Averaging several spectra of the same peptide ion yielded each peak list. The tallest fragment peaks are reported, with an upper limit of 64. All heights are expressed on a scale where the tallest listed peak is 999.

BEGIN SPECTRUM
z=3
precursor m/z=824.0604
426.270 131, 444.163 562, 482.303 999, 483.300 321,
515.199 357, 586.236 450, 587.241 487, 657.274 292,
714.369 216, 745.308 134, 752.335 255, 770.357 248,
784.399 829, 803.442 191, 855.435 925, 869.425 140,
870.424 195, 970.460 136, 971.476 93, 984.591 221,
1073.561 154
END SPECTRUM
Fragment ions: 482.30 = y4; 784.40 = y7 +AAC[Carbamidomethyl]; 855.44 = y8 +A; 444.16 = b5; 515.20 = b6 +A; 586.24 = b7 +A; 657.27 = b8 +A; 770.36 = b9 +L; 869.43 = b10 +V; 970.46 = b11 +T; 752.34 = b9-H2O; 483.30 = y4+i; 971.48 = b11+i
Peptide candidates: {"[Acetyl]-ASGADAAALVTSGADEWAAAC[Carbamidomethyl]PPLR": 0.90}
Modifications: acetylation on the N-terminus and carbamidomethylation on C21 | Molecular formula: C105H164N30O37S | Intensity explained: 76% | Residues whose order the peaks leave open: A1-D5, S12-W17, A19-C21, P22-R25

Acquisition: Material from Zea mays was analysed. Note that fragmentation was by CID.